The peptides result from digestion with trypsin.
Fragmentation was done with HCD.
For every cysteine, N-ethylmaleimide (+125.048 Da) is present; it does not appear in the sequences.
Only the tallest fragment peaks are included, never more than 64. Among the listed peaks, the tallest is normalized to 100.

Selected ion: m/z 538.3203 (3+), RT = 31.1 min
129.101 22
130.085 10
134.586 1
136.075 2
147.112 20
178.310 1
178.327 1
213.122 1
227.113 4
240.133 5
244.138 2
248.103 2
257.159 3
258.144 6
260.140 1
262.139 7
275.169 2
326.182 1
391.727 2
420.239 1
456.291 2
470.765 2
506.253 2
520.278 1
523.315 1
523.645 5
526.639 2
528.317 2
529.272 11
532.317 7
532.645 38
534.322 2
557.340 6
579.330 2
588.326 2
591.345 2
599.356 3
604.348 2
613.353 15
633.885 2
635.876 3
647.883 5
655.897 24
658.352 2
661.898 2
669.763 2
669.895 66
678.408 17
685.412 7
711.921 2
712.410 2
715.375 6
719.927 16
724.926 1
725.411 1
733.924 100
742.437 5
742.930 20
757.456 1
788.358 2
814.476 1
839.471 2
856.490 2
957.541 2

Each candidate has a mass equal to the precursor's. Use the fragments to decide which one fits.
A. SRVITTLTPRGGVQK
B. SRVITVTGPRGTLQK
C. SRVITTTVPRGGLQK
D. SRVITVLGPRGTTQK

B. The matched b and y ions number 10 for A, 16 for B, 11 for C and 11 for D.

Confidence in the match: very strong
Ion assignments: 129.101 -> y1-H2O, 130.085 -> y1-NH3, 147.112 -> y1, 227.113 -> b2-NH3, 244.138 -> b2, 257.159 -> y2-H2O, 258.144 -> y2-NH3, 275.169 -> y2, 326.182 -> b3-NH3, 391.727 -> y7-NH3^2, 420.239 -> y8-NH3^2, 456.291 -> b4, 470.765 -> y9-NH3^2, 528.317 -> y5-H2O, 532.317 -> prec-H2O^3, 532.645 -> prec-NH3^3, 534.322 -> b10^2, 557.340 -> b5, 579.330 -> y11^2, 604.348 -> b12-H2O^2, 613.353 -> b12^2, 635.876 -> y12^2, 669.895 -> b13^2, 685.412 -> y13^2, 724.926 -> b14-H2O^2, 725.411 -> b14-NH3^2, 733.924 -> b14^2, 757.456 -> b7, 814.476 -> b8, 839.471 -> y8-NH3, 856.490 -> y8, 957.541 -> y9